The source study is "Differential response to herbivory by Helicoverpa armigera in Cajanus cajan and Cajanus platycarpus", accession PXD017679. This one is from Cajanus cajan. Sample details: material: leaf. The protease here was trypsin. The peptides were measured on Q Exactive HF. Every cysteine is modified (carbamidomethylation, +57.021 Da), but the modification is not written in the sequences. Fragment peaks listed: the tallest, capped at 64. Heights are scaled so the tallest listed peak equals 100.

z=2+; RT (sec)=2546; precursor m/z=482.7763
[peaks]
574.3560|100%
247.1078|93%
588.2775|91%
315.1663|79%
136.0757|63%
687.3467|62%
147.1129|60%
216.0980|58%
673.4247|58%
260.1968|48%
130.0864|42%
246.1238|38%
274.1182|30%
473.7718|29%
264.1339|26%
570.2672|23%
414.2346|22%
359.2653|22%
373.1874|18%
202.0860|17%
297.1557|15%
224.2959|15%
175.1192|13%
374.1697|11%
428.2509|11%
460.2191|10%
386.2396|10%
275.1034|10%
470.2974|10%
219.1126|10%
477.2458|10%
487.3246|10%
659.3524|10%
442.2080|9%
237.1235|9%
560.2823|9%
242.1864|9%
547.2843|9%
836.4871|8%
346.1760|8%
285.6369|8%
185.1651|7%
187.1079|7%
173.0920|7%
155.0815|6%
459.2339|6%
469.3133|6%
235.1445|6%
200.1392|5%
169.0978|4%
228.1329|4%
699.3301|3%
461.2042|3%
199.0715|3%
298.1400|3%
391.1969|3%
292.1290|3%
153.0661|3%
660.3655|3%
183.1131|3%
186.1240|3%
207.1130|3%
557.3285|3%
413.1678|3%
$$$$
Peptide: QYVSQVIK
Reliability: secure
Calculated mass: 963.5389 Da
Explained intensity: 73%
Backbone bonds with an ion: 7 of 7
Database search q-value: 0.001
Neutral mass: 963.538 Da
Matched peaks:
y5	574.36
b5-H2O	588.28
internal VSQ	315.17
imm(Y)	136.08
b6-H2O	687.35
y1	147.11
internal SQ	216.10
y6	673.42
y2	260.20
y1-NH3	130.09
b2-H2O	274.12
precursor-H2O(2+)	473.77
a2	264.13
internal VSQV	414.23
y3	359.27
b3-H2O	373.19
internal VSQ-H2O	297.16
b3-NH3	374.17
internal SQVI	428.25
b4-H2O	460.22
b2-NH3	275.10
y4-NH3	470.30
y4	487.32
y2-H2O	242.19
y7	836.49
internal VS	187.11
y4-H2O	469.31
internal QV-CO	200.14
internal VS-H2O	169.10
internal QV	228.13
b4-NH3	461.20
b3	391.20
b2	292.13
y5-NH3	557.33